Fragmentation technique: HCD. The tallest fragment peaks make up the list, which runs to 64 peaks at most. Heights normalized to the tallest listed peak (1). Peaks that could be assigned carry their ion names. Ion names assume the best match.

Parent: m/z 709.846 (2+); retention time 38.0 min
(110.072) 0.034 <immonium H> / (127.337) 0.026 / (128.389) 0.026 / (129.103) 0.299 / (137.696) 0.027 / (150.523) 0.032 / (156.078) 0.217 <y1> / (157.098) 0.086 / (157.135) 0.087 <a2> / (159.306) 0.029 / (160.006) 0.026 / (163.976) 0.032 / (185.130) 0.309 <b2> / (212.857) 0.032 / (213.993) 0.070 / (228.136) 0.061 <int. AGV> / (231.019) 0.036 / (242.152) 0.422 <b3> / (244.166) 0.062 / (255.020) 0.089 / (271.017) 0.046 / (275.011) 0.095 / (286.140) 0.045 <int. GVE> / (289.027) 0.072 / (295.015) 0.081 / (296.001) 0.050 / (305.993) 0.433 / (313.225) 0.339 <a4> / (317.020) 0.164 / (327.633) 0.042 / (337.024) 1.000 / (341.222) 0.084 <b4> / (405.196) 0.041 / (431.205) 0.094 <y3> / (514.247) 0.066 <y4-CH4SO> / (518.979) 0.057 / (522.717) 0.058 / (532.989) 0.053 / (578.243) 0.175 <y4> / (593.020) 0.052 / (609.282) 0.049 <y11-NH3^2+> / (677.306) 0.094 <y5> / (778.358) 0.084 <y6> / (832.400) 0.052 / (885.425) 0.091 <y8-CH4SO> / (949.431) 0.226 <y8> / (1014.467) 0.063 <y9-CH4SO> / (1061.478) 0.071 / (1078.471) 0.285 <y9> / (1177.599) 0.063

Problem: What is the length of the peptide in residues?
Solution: Its length is 13 residues.

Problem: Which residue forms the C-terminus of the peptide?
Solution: The residue is histidine (H).

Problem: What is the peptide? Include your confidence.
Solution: LAGVEGNTVM[Oxidation]FQH
Chance of being right: 0.99
Could also be: none in contention

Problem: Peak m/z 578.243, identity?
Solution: m/z 578.243 is assigned as y4, that is, the last 4 residues (MFQH), charge 1+.

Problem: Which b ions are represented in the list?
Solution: b2, b3 and b4.

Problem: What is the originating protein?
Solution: Transient receptor potential cation channel subfamily V member 5 (TRPV5, Q9NQA5), residues 246 to 258; it is shared, with other genes numbering 1.

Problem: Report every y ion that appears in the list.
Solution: y1, y3, y4, y5, y6, y8 and y9.